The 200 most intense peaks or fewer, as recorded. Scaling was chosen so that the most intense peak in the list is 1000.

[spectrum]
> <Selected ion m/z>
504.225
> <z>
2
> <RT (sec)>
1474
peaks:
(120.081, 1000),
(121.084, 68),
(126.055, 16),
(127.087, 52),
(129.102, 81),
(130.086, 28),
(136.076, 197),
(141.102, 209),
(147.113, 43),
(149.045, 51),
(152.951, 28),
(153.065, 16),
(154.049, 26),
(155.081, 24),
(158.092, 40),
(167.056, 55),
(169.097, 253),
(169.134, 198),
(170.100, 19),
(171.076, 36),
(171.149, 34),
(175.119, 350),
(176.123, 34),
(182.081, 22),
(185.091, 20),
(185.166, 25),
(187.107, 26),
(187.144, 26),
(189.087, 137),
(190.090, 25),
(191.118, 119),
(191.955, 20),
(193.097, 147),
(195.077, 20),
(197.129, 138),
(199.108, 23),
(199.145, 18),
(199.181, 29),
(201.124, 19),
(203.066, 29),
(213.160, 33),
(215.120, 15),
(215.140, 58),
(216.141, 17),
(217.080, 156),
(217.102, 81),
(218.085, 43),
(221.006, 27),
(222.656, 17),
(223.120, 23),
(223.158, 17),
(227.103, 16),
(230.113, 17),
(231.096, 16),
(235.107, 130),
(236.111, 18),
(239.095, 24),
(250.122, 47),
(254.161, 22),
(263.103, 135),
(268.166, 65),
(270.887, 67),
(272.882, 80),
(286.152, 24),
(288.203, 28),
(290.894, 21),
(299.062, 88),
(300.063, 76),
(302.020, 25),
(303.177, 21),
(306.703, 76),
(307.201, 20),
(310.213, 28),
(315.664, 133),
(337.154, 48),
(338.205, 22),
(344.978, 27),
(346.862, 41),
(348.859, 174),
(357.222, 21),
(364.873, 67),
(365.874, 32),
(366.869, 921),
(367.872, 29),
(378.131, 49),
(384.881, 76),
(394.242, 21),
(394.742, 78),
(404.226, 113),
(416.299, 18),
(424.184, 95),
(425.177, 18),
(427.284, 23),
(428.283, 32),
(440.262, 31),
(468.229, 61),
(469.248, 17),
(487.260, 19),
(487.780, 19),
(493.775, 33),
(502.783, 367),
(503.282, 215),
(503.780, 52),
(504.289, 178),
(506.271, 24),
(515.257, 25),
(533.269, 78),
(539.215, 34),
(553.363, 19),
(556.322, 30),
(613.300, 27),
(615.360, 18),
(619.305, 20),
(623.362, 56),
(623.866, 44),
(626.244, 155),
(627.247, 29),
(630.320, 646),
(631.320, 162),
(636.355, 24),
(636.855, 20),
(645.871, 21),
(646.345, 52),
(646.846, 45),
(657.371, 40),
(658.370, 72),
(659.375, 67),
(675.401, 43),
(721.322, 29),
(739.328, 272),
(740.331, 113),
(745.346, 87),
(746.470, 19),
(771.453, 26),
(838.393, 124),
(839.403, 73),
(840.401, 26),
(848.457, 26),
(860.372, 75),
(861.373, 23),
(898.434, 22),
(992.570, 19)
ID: FDDPETQR
Confidence in the match: 0.99
Theoretical neutral mass: 1006.4356 Da
Intensity explained: 30%
Bond coverage: 7 of 7
Protein: Chaperone DnaK (PTSG_10149, F2UQG0)
Protein's organism: Salpingoeca rosetta
Residues the ladder does not order: none
What each peak is: 120.081 is immonium F, 121.084 is immonium F M+1, 158.092 is y1-NH3, 175.119 is y1, 176.123 is y1 M+1, 235.107 is a2, 236.111 is a2 M+1, 263.103 is b2, 286.152 is y2-NH3, 303.177 is y2, 315.664 is y5^2, 378.131 is b3, 404.226 is y3, 515.257 is y4-H2O, 533.269 is y4, 613.300 is y5-NH3, 630.320 is y5, 631.320 is y5 M+1, 745.346 is y6, 860.372 is y7, 861.373 is y7 M+1

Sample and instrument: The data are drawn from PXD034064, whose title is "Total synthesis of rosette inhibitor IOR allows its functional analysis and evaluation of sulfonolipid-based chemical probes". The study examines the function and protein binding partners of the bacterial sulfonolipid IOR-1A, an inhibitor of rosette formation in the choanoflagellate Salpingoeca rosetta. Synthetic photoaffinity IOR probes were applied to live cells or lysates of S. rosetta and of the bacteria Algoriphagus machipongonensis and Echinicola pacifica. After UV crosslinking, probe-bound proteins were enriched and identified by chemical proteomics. Proteolytic enzyme: trypsin.